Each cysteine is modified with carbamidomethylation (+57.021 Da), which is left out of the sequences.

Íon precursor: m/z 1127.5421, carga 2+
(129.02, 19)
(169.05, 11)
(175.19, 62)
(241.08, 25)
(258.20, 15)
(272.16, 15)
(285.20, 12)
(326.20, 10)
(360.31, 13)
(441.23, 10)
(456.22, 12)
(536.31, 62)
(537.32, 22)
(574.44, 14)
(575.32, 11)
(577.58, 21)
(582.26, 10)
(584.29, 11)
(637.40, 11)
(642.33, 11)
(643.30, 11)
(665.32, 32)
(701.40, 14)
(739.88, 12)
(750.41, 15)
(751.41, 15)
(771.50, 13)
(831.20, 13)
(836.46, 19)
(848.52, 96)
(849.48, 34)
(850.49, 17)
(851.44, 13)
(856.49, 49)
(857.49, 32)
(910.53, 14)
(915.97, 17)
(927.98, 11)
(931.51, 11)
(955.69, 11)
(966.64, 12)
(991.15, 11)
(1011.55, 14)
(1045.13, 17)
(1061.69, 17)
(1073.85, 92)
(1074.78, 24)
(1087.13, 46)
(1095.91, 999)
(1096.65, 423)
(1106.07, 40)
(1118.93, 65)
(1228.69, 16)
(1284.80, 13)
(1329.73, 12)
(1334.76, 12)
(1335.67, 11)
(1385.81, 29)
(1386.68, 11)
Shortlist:
1) TRYDELM(ox)TTAAEGPGATLGQR (90%)
Mods: oxidation on M7 | Molecular formula: C93H152N28O35S | Calculated mass: 2253.0696 Da | Precursor mass error: +0.0 ppm | Intensity explained: 11% | Bond coverage: 4 of 20 | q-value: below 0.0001 | From protein: Uncharacterized protein MSMEG_6518/MSMEI_6344 (MSMEG_6518, A0R6E3) | Neutral mass: 2253.070 Da
Fragment assignments: y1 = 175.19, y9 = 856.49, b4 = 536.31, b5 = 665.32, b2-NH3 = 241.08, b4 isotope = 537.32, y9 isotope = 857.49

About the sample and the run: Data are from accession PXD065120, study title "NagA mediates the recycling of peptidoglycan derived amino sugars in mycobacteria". Organism: Mycolicibacterium smegmatis. Recorded for this sample: material: whole cells; medium: Middlebrook 7H9; time: mid-exponential phase (OD600 0.8); genotype: wild type. Proteolysis: trypsin. The mass spectrometer used for acquisition was Orbitrap Fusion. Fragment m/z values are accurate only to about 0.5.